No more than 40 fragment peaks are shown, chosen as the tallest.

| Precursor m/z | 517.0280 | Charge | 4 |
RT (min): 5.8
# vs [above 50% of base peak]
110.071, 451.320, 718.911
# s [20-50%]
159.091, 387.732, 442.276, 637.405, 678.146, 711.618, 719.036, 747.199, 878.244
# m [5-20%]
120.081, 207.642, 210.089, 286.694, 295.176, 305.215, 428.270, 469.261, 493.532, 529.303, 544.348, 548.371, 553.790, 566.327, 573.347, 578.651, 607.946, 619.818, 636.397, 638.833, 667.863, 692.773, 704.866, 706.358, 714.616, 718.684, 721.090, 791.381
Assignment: (+304.21)-HSQGIN(+0.98)WYHWK(+304.21)
Assignment confidence: 95%
Modified residues: a TMTpro tag on the N-terminus, deamidation on N6 and a TMTpro tag on K11
Elemental formula: C85[13C]14H139N21[15N]4O23
Error: +0.1 ppm
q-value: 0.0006
Neutral mass: 2064.083 Da
Order not shown by the fragments: G4-I5, N6-W7
Fragment assignments: 451.320: y1+; 637.405: y2+; 387.732: y3++; 469.261: y4++; 619.818: y6++; 704.866: y8++; 442.276: b1+; 529.303: b2+; 553.790: y5-NH3++; 110.071: imm H; 159.091: imm W; 305.215: intact tag

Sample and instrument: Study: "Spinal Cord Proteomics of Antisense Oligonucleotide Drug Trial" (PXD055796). The sample was prepared from Homo sapiens. Experimental condition: run type: fraction series; material: spinal cord tissue; extract: high-pH reversed-phase peptide fraction; fraction: 06. Peptides were produced with trypsin as the protease. Mass spectrometer Orbitrap Astral, fragmentation HCD.